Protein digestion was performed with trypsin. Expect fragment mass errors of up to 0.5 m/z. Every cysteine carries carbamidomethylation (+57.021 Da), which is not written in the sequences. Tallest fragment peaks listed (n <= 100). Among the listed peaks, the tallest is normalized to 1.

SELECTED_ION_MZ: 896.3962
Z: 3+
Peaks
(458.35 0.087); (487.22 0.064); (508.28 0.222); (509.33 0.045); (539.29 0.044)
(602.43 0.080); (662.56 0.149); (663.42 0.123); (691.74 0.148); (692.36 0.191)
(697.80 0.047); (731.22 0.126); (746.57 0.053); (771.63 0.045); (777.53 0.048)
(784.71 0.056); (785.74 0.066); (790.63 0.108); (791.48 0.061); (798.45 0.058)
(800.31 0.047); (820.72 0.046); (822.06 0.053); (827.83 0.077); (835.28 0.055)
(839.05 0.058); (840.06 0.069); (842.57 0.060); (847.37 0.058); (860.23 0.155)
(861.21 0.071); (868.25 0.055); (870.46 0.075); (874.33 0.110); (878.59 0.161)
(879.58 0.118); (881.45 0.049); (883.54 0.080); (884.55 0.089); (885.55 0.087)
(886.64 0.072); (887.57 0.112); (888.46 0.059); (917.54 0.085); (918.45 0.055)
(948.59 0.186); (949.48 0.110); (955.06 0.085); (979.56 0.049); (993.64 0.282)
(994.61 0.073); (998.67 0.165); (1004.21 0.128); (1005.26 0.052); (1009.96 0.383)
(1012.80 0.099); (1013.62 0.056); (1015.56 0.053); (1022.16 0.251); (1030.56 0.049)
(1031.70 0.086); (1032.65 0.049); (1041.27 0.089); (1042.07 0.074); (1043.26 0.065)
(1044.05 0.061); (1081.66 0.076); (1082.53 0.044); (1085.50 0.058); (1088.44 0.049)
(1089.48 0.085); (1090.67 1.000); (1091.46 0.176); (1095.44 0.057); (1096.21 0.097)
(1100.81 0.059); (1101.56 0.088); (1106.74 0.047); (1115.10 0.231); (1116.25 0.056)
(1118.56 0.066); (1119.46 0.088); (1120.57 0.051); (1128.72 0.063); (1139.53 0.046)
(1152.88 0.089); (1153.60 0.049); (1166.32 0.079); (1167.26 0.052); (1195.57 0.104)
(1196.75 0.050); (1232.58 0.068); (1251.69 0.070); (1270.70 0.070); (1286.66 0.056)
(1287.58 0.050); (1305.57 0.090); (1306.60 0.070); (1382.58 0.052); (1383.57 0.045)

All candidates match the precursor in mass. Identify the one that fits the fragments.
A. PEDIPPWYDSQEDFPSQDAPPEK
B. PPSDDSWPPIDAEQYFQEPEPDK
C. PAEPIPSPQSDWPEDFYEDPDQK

It is C, PAEPIPSPQSDWPEDFYEDPDQK. The counts of b and y ions that match are 4 for A, 6 for B and 19 for C.

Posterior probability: 99%
Ion assignments:
487.22 → y4
508.28 → b5
509.33 → b5 isotope
602.43 → y5
691.74 → y11++
692.36 → b7
731.22 → y6
917.54 → b9
918.45 → b9 isotope
998.67 → y16++
1041.27 → y8
1090.67 → y18++
1119.46 → b11
1120.57 → b11 isotope
1195.57 → y20++
1305.57 → b12
1306.60 → b12 isotope
1382.58 → y11
1383.57 → y11 isotope